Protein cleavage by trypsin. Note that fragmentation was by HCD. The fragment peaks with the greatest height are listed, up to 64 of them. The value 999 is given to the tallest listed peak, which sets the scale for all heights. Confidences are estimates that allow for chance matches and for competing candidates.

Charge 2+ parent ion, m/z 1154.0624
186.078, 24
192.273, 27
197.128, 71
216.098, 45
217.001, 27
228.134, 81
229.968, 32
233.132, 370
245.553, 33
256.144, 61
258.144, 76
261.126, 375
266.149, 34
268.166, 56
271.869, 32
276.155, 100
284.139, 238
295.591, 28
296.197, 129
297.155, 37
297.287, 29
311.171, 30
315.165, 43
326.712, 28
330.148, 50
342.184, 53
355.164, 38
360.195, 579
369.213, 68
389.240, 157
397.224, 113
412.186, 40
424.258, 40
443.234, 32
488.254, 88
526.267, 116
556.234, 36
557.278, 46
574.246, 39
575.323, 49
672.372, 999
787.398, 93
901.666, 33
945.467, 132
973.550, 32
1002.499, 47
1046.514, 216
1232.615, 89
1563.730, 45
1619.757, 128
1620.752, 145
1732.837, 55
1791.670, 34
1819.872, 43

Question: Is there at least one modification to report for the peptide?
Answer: Yes, this peptide has oxidation on M1.

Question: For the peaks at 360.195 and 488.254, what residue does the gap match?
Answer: The spacing of 128.059 matches glutamine (Q), whose residue mass is 128.059.

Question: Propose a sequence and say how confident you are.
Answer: M[+15.9949]LVQSIGSNESVTGTDPWIEK - secure, 99%

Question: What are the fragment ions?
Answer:
y2: 276.16
y3: 389.24
y4: 575.32
y5: 672.37
y6: 787.40
y8: 945.47
y9: 1046.51
y11: 1232.62
y15: 1619.76
y17: 1819.87
b2: 261.13
b3: 360.20
b4: 488.25
y2-H2O: 258.14
b2-CH4SO: 197.13
b3-CH4SO: 296.20
b3-H2O: 342.18
b4-CH4SO: 424.26
b5-H2O: 557.28
a2: 233.13
internal QS: 216.10
internal VQ: 228.13
internal PW-CO: 256.14
internal PW: 284.14
internal VQS-H2O: 297.16
internal VQS: 315.17
internal PWI: 397.22
internal PWIE: 526.27
y15 M+1: 1620.75

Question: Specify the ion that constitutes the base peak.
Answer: m/z 672.372 is y5: the last 5 residues (PWIEK), charge 1+.

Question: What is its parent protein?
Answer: Cyclopropane-fatty-acyl-phospholipid synthase (cfa1, Q4W549), residues 252 to 272.